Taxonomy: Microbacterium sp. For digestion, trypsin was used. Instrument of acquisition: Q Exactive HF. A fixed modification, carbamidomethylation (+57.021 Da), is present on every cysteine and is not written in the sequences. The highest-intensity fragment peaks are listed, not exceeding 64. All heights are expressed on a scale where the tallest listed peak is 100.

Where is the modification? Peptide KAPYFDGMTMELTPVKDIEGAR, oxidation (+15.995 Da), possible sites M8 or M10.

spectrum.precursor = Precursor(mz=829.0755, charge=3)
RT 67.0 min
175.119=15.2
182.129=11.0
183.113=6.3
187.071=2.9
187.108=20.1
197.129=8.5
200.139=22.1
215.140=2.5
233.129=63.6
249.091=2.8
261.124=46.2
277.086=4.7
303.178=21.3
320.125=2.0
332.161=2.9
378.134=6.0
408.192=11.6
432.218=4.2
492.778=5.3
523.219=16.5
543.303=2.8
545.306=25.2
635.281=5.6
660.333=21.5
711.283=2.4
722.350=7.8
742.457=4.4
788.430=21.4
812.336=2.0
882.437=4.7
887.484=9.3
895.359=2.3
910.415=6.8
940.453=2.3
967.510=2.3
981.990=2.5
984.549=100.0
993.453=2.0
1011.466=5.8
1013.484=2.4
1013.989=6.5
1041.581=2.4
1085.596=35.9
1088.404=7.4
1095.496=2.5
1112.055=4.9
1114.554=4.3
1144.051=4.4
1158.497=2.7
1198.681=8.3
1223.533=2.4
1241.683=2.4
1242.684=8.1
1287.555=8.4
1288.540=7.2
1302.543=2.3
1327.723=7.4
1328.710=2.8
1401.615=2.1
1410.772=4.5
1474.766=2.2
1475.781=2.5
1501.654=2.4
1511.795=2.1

The modification must be on M10, not on M8, to fit b8 at 910.415, b9 at 1011.466 and y13 at 1474.766. Localized to M10: KAPYFDGMTM[Oxidation]ELTPVKDIEGAR.

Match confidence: almost certain
Ions assigned: 175.119 is y1, 303.178 is y3, 432.218 is y4, 545.306 is y5, 660.333 is y6, 788.430 is y7, 984.549 is y9, 492.778 is y9(2+), 1085.596 is y10, 543.303 is y10(2+), 1198.681 is y11, 1327.723 is y12, 1474.766 is y13, 882.437 is y16(2+), 1013.484 is y18(2+), 200.139 is b2, 722.350 is b6, 910.415 is b8, 1011.466 is b9, 1158.497 is b10, 1287.555 is b11, 182.129 is b2-H2O, 183.113 is b2-NH3, 993.453 is b9-H2O, 187.071 is EG internal, 197.129 is PV internal, 215.140 is LT internal, 233.129 is PY-CO internal, 249.091 is TM[Oxidation] internal, 261.124 is PY internal, 277.086 is M[Oxidation]E internal, 320.125 is FDG internal, 332.161 is APY internal, 378.134 is TM[Oxidation]E internal, 408.192 is PYF internal, 523.219 is PYFD internal, 711.283 is PYFDGM internal, 1475.781 is y13 M+1